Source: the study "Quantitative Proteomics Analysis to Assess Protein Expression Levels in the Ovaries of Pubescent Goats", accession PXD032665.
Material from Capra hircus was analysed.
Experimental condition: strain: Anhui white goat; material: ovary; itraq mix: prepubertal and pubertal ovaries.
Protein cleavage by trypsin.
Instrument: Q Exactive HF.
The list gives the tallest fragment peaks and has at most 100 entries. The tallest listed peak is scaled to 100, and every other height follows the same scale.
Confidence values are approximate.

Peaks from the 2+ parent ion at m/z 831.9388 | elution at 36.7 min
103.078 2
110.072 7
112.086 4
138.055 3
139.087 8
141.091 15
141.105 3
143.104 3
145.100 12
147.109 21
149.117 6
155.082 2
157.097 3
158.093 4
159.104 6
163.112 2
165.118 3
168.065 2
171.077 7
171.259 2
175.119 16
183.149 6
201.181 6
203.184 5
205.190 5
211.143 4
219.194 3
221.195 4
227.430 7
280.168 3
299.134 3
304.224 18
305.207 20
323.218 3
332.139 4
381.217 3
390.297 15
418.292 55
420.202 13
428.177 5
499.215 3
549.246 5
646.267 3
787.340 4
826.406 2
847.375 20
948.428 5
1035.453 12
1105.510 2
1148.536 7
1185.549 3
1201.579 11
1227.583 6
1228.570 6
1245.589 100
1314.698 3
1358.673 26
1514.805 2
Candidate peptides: {"[+304.2054]-LPLSTPSNEAC[+71.0371]R": "likely"}
Neutral mass: 1661.863 Da
Matched peaks:
y1 175.119
y3 420.202
y4 549.246
y7 847.375
y8 948.428
y9 1035.453
y10 1148.536
y11 1245.589
b1 418.292
y1-NH3 158.093
y2-NH3 332.139
y5-NH3 646.267
y11-H2O 1227.583
y11-NH3 1228.570
a1 390.297
internal PL-CO 183.149
internal PL 211.143
internal PSN 299.134
internal PSNE 428.177
internal PSNEA 499.215
Imm-R-NH3 112.086